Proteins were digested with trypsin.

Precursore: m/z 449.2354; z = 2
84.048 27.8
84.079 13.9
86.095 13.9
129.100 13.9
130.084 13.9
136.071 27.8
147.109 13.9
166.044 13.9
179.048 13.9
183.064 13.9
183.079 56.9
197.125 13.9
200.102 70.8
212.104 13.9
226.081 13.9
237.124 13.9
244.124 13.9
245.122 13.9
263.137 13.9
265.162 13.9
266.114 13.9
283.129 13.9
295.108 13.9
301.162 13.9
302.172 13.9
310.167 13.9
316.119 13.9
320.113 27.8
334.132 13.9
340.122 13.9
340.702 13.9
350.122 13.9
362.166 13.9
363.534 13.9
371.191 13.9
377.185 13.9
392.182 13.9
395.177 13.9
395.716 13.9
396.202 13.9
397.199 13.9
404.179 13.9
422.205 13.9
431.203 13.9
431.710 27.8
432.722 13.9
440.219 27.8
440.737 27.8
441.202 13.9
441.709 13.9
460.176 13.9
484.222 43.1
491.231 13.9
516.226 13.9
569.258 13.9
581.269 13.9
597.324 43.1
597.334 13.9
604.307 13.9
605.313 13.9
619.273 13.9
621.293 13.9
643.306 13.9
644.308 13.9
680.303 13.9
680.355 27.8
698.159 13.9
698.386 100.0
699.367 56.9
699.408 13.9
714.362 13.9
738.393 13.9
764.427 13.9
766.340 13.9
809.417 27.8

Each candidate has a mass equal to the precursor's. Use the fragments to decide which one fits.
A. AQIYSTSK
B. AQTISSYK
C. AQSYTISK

B fits best. Matched ions (b and y): 3 for A, 8 for B and 3 for C.

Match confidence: 99%
Annotated peaks: 84.079 (K-NH3 immonium), 86.095 (L/I immonium), 129.100 (y1-H2O), 130.084 (y1-NH3), 147.109 (y1), 183.079 (b2-NH3), 200.102 (b2), 283.129 (b3-H2O), 301.162 (b3), 302.172 (internal-TIS), 310.167 (y2), 397.199 (y3), 440.219 (parent-H2O(2+)), 440.737 (parent-NH3(2+)), 484.222 (y4), 597.324 (y5), 680.355 (y6-H2O), 698.386 (y6), 809.417 (y7-NH3)